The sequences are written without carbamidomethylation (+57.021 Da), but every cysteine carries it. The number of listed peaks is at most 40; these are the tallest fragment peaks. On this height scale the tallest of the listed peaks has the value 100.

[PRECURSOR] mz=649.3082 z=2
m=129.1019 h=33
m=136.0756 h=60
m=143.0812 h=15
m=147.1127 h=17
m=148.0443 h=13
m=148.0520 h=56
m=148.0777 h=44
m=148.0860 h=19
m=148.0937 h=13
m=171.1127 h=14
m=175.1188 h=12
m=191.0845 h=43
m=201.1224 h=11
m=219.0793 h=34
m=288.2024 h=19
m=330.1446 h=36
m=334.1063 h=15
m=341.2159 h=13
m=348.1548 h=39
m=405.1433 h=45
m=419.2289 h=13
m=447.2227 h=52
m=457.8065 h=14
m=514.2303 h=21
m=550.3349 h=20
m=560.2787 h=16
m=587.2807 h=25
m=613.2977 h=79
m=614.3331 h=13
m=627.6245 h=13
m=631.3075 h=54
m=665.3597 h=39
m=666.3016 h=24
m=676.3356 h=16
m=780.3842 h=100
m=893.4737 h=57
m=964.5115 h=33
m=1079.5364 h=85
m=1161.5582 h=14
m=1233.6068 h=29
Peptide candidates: {"M[Oxidation]ADALDN[Deamidated]YVIR": "confident, 99%"}
Chemical formula: C55H88N14O20S; Mass error: -0.1 ppm; Explained intensity: 44%; Bond coverage: 8 of 10; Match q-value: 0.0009; Protein match: Propionyl-CoA carboxylase alpha chain, mitochondrial (PCCA, P05165); Protein positions: 466-476
Assigned peaks:
- 780.3842: y6
- 1079.5364: y9
- 136.0756: Y immonium
- 893.4737: y7
- 405.1433: b4
- 191.0845: a2
- 665.3597: y5
- 219.0793: b2
- 964.5115: y8
- 550.3349: y4
- 288.2024: y2
- 334.1063: b3
- 175.1188: y1

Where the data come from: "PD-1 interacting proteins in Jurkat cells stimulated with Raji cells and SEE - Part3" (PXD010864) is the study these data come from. The origin of the sample is Homo sapiens. Affinity purification-mass spectrometry of Twin-Strep-tagged PD-1 expressed in Jurkat T cells to define the PD-1 interactome after contact with Raji B cells, with or without PD-L1 and the superantigen SEE. Cells were lysed before or 2 and 5 min after contact, with untagged PD-1 Jurkat cells as specificity controls, in three biological replicates. The runs here are peak lists from data-dependent runs used for spectral library building. The sample: strain: Jurkat T cells with Raji B cells; material: cell lysate; extract: Strep-Tactin affinity purification of PD-1 complexes. Proteins were subjected to digestion with trypsin. Mass spectrometer used: Orbitrap Fusion Lumos. The peak lists were processed by MaxQuant, which moves fragments of known charge to their 1+ m/z.